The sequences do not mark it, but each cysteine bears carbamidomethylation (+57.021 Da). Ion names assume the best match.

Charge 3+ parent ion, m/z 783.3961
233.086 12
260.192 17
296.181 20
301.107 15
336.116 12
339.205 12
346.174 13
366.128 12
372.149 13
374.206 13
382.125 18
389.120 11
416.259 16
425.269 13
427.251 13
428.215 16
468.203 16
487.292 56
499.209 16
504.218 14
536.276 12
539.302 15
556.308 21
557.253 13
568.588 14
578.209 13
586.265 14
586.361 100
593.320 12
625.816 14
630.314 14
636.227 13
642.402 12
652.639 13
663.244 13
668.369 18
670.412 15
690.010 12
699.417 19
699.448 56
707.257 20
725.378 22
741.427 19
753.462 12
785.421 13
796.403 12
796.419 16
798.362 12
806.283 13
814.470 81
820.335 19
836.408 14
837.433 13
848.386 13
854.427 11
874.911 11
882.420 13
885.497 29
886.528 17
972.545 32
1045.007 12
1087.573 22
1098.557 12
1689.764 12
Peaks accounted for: internal GYD = 336.12, internal YDS = 366.13, internal ADNA = 372.15, y3 = 416.26, internal LPTI = 425.27, y4 = 487.29, b5 = 556.31, y5 = 586.36, y11++ = 625.82, y6 = 699.45, y7 = 814.47, b8-H2O = 837.43, y8 = 885.50, y9 = 972.55, y10 = 1087.57
ID: MLPTIIADNAGYDSADLVAQLR isolated at M+1
Estimated confidence: 75%
Competing matches: MLPTIIADN[+0.9840]AGYDSADLVAQLR (confidence 15%)
The extra dalton could be deamidation or an isotope peak.
Precursor neutral mass: 2347.166 Da (M+1 peak)

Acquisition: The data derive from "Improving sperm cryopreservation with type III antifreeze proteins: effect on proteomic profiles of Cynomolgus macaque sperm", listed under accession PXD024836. Conditions of this sample: organism: Macaca fascicularis; material: sperm. For digestion, trypsin was used. What were the spectra measured on? timsTOF Pro.